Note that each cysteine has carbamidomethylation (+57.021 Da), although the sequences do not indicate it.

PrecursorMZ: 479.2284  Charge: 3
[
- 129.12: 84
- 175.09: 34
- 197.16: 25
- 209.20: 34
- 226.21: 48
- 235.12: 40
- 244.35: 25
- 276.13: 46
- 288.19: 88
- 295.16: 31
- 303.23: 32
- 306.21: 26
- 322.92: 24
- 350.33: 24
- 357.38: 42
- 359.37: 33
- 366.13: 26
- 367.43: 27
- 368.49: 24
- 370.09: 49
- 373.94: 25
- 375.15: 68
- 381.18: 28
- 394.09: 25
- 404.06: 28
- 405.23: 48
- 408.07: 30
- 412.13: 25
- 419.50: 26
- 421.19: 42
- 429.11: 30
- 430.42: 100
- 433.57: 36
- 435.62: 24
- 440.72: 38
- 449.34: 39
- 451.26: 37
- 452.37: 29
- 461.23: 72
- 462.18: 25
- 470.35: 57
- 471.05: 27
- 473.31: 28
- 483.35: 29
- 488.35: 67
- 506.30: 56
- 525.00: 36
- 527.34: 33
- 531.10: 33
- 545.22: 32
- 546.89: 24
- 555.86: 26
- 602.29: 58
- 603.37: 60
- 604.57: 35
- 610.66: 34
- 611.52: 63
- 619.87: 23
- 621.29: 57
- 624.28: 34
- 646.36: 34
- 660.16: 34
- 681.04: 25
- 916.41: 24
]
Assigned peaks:
* 175.09 = y1 +R
* 288.19 = y2 +I
* 375.15 = y3 +S
* 488.35 = y4 +L
* 646.36 = y6 +GT
* 367.43 = y7²⁺ +S
* 531.10 = b10²⁺
* 916.41 = y9-H3PO4
* 555.86 = y11-H3PO4²⁺
* 619.87 = y12-H3PO4²⁺
* 303.23 = b6-H3PO4²⁺
* 473.31 = precursor-H2O³⁺
Plausible peptides:
  VQGHNS[Phospho]SGTLSIR, probability 70%
  VQGHNSS[Phospho]GTLSIR, probability 30%
Protein: Astrotactin-1 (ASTN1, O14525)
Observed mass: 1434.663 Da

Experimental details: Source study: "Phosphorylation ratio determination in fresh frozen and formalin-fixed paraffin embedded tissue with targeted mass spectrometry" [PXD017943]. Organism: Homo sapiens. Sample details: material: fresh frozen brain tissue; clinical group: glioblastoma multiforme. The mass spectrometer was Orbitrap Fusion Lumos. MS2 resolution: low (0.5 m/z tolerance).